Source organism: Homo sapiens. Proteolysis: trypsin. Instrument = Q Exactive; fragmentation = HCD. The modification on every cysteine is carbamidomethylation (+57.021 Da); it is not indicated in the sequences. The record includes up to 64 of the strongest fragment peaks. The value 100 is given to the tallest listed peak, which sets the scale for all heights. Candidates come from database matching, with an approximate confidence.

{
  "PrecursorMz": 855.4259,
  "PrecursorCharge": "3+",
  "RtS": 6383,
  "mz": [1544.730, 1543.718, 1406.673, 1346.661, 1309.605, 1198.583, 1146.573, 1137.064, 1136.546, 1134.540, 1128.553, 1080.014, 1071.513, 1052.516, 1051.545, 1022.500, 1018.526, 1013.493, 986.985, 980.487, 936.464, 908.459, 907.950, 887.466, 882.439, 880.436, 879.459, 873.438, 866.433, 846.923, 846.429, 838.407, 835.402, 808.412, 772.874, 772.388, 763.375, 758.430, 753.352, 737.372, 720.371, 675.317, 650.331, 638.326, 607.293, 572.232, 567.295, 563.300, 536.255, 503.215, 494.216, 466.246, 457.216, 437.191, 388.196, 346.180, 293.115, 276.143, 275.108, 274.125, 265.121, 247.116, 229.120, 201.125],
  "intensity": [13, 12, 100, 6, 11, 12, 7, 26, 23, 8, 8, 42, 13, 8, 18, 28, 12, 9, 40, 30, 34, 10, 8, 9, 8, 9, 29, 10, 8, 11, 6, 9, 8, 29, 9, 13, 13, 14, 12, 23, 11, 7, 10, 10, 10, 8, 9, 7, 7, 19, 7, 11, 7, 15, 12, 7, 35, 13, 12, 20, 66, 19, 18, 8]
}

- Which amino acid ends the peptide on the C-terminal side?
  That is arginine (R).

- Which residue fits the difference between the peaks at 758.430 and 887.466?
  The step is 129.036; glutamate (E) has residue mass 129.043 and matches it.

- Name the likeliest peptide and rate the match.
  {"EYLDATGGTLHPYQMEGLNWLR": "99%"}

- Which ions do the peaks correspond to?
  1406.673,y11
265.121,a2
1080.014,y19(2+)
986.985,y17(2+)
293.115,b2
936.464,y16(2+)
879.459,y14(2+)
1022.500,y18(2+)
1136.546,y20(2+)
503.215,b4-H2O
758.430,y6
1071.513,y19-NH3(2+)
763.375,y12-H2O(2+)
1544.730,y12 13C
772.388,y12(2+)
1543.718,y12
1018.526,y8
275.108,b2-H2O
908.459,y15(2+) 13C
1013.493,y18-H2O(2+)
887.466,y7
1128.553,y9-H2O
907.950,y15(2+)
1146.573,y9

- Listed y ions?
  y6, y7, y8, y9, y11, y12, y14, y15, y16, y17, y18, y19 and y20.

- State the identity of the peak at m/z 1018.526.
  The ion observed at m/z 1018.526 is y8. It represents the last 8 residues (MEGLNWLR), charge 1+.